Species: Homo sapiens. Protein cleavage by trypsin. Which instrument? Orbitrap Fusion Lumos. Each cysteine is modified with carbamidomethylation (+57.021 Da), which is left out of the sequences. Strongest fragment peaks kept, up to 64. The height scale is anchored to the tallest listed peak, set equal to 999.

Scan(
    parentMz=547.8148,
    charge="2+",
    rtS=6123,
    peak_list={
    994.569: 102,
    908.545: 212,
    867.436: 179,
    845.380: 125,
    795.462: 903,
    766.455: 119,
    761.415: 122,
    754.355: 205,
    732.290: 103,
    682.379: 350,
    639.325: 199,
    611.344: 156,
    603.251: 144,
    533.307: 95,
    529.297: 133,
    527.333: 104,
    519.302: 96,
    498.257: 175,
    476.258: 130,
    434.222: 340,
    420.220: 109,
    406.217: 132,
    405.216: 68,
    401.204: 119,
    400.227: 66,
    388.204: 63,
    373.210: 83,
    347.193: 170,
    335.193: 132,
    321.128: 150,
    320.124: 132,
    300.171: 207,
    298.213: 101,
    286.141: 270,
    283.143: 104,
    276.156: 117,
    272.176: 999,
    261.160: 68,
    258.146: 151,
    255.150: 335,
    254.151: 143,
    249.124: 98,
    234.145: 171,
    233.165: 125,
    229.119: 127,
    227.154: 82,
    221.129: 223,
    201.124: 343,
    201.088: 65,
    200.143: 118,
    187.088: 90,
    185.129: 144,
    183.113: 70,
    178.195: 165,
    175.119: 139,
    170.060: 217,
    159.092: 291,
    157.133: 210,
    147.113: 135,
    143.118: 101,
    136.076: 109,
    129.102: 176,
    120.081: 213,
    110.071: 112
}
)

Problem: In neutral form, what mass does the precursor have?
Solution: By the relation M = (m/z − 1.00728) × 2, M is 1093.615 Da.

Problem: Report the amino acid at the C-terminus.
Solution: Lysine, symbol K.

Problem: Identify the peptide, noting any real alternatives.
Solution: WIIALYTSK
Conf.: almost certain

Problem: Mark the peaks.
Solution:
y1: 147.113
y2: 234.145
y3: 335.193
y4: 498.257
y5: 611.344
y6: 682.379
y7: 795.462
y8: 908.545
b2: 300.171
y1-H2O: 129.102
a2: 272.176
IIA internal: 298.213
imm Y: 136.076
imm W: 159.092

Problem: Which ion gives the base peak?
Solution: That's a2 at m/z 272.176, in other words the first 2 residues (WI), charge 1+, minus CO.

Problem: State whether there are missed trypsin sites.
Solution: The peptide contains none.

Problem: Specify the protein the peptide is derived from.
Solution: Dehydrogenase/reductase SDR family member 1 (DHRS1, Q96LJ7), residues 304 to 312.

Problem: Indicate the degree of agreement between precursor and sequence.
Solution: The mass error is -1.9 ppm, as the calculated m/z is 547.8159.